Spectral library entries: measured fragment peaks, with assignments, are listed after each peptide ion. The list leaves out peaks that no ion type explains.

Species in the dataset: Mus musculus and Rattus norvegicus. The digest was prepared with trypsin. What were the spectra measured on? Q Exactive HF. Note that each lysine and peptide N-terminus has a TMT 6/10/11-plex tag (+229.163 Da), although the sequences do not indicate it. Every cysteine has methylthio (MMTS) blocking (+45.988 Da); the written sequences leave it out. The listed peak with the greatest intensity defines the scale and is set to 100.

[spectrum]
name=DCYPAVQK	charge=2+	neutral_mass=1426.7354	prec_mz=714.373
# mz|rel. int.|annotation
136.075|11|immonium Y
141.101|4|internal-PA-CO
169.096|15|internal-PA
230.169|100|whole tag
268.163|3|internal-PAV
317.200|3|a1+
345.195|76|b1+
376.273|34|y1+
466.196|28|a2+
494.191|35|b2+
504.330|26|y2+
603.402|6|y3+
629.259|37|a3+
657.253|39|b3+
674.437|4|y4+
754.305|6|b4+
771.489|54|y5+
797.347|4|a5+
825.342|15|b5+
924.406|18|b6+
934.550|12|y6+
1052.460|10|b7+
1083.536|6|y7+
Posterior probability: 0.99

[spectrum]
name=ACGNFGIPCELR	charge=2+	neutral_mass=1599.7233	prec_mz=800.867
# mz|rel. int.|annotation
112.086|5|immonium R-NH3
120.080|24|immonium F
158.091|18|y1-NH3+
175.118|60|y1+
219.060|18|internal-PC-CO
230.169|100|whole tag
247.055|25|internal-PC
271.175|7|y2-NH3+
273.211|33|a1+
279.045|6|internal-CE
288.201|72|y2+
301.205|46|b1+
321.067|5|internal-CGN
376.097|41|internal-PCE
450.201|22|b2+
489.181|8|internal-IPCE
507.222|8|b3+
593.271|21|a4+
621.265|41|b4+
646.265|27|y5-NH3+
663.293|37|y5+
740.334|19|a5+
768.333|8|b5+
791.859|7|precursor-H2O++
792.351|29|precursor-NH3++
825.353|68|b6+
833.400|10|y7+
910.446|21|a7+
938.438|84|b7+
980.465|8|y8+
1151.527|10|y10+
1300.524|27|y11+
1313.536|23|b10+
Posterior probability: 0.99

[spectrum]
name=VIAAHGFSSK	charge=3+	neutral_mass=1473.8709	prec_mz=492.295
# mz|rel. int.|annotation
110.071|86|immonium H
120.080|20|immonium F
195.087|2|internal-HG
230.169|100|whole tag
301.242|12|a1+
329.236|24|b1+
361.229|9|b5++
376.273|38|y1+
389.740|20|b6++
414.326|4|a2+
442.320|23|b2+
446.244|11|y6++
463.305|18|y2+
513.357|35|b3+
550.336|25|y3+
584.394|47|b4+
697.403|9|y4+
754.423|25|y5+
Posterior probability: 0.99

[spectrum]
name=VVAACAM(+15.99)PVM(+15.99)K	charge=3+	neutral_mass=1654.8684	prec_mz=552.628
# mz|rel. int.|annotation
230.169|100|whole tag
301.242|25|a1+
329.236|35|b1+
360.217|20|y4++
376.273|26|y1+
428.304|25|b2+
459.310|46|y2-CH4SO+
471.346|5|a3+
499.341|41|b3+
523.308|23|y2+
531.295|5|precursor-CH4SO+++
542.382|5|a4+
558.379|9|y3-CH4SO+
570.377|52|b4+
622.377|7|y3+
655.430|37|y4-CH4SO+
691.379|4|a5+
719.373|40|b5+
719.429|24|y4+
790.410|34|b6+
873.447|7|b7-CH4SO+
937.444|10|b7+
Posterior probability: 0.99